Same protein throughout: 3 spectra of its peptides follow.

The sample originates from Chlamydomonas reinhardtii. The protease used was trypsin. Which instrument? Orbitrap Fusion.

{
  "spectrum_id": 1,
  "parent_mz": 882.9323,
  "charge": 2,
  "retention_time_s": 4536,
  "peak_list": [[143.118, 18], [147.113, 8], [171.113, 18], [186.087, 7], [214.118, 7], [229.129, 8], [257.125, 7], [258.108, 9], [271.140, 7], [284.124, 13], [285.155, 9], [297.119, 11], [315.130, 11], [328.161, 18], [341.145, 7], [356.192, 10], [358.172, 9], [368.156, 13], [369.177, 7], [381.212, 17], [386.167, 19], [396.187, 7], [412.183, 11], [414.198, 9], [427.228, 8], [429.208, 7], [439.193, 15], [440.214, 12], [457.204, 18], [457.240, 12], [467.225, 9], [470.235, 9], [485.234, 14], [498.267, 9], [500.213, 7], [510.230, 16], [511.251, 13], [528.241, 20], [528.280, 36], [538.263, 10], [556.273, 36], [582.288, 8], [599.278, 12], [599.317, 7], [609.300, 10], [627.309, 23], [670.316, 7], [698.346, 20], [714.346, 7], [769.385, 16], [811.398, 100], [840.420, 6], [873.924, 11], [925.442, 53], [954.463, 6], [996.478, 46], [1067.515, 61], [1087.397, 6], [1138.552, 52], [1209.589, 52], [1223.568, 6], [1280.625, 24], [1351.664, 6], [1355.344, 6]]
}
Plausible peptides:
1. VAEGGAAAAAANPGEFSFK | 0.99
Peak labels:
y1+ +K: 147.113
y3+ +SF: 381.212
y4+ +F: 528.280
y6+ +GE: 714.346
y7+ +P: 811.398
y8+ +N: 925.442
y9+ +A: 996.478
y10+ +A: 1067.515
y11+ +A: 1138.552
y12+ +A: 1209.589
y13+ +A: 1280.625
y14+ +A: 1351.664
b2+ +VA: 171.113
b5+ +EGG: 414.198
b6+ +A: 485.234
b7+ +A: 556.273
b8+ +A: 627.309
b9+ +A: 698.346
b10+ +A: 769.385
b11+ +A: 840.420
b12+ +N: 954.463
y4-NH3+: 511.251
b5-H2O+: 396.187
b6-H2O+: 467.225
b7-H2O+: 538.263
b8-H2O+: 609.300
a2+: 143.118
a6+: 457.240
a8+: 599.317
precursor-H2O++: 873.924
internal AN: 186.087
internal AAA: 214.118
internal AAN: 257.125
internal AEG: 258.108
internal GAAA: 271.140
internal PGE: 284.124
internal AAAA: 285.155
internal AEGG: 315.130
internal AAAN: 328.161

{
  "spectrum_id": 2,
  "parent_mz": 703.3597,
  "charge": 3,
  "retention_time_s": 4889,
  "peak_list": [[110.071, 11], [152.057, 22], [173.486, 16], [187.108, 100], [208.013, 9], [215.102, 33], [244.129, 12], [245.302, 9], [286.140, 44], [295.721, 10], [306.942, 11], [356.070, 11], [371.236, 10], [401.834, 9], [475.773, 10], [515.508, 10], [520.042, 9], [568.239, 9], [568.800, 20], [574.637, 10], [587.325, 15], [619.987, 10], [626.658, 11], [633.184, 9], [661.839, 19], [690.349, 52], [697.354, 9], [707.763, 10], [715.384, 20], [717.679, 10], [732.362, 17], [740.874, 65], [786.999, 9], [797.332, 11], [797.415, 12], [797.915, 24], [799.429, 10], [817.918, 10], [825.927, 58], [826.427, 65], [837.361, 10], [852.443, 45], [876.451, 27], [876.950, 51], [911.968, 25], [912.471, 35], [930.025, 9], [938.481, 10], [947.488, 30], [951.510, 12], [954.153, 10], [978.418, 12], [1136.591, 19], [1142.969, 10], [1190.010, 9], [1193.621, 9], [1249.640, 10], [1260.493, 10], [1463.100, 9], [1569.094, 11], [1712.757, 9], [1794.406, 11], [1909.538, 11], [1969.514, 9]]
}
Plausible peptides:
1. DVAATGLTGWGQVHQLQGNR | 0.99
Peak labels:
y5+: 587.325
y6+ +Q: 715.384
y7+ +H: 852.443
y8+ +V: 951.510
y10+ +GQ: 1136.591
y10++: 568.800
y11++ +W: 661.839
y12++ +G: 690.349
y13++ +T: 740.874
y14++ +L: 797.415
y15++ +G: 825.927
y16++ +T: 876.451
y17++ +A: 911.968
y18++ +A: 947.488
b2+ +DV: 215.102
b3+ +A: 286.140
b16++: 817.918
y13-NH3++: 732.362
y18-H2O++: 938.481
a2+: 187.108
internal AAT: 244.129
immonium H: 110.071
y15++ isotope: 826.427
y16++ isotope: 876.950
y17++ isotope: 912.471

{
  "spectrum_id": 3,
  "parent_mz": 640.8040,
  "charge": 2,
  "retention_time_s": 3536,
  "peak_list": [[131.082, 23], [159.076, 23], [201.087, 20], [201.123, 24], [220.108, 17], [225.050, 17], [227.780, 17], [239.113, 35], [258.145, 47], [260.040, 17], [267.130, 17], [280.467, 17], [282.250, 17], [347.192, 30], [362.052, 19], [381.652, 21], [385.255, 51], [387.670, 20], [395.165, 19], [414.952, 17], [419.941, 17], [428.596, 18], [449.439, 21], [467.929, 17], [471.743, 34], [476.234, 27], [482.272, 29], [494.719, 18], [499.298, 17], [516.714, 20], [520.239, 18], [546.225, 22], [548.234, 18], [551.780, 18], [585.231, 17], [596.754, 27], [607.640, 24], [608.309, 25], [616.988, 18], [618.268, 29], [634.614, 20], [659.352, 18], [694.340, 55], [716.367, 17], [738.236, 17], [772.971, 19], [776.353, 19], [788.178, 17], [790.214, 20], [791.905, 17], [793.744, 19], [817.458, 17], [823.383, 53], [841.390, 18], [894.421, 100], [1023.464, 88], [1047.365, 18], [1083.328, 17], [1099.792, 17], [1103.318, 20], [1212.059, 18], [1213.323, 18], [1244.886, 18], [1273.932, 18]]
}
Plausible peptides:
1. SAVEAEFAEAEK | 0.99
Peak labels:
y3+ +AEK: 347.192
y4+ +E: 476.234
y6+ +FA: 694.340
y7+ +E: 823.383
y8+ +A: 894.421
y9+ +E: 1023.464
b2+ +SA: 159.076
b3+ +V: 258.145
a2+: 131.082

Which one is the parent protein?
PB1 domain-containing protein (CHLRE_10g430501v5, A0A2K3D9U2).

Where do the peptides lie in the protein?
DVAATGLTGWGQVHQLQGNR (399-418), SAVEAEFAEAEK (435-446), VAEGGAAAAAANPGEFSFK (562-580).

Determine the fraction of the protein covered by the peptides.
51 of 690 residues; coverage 7%.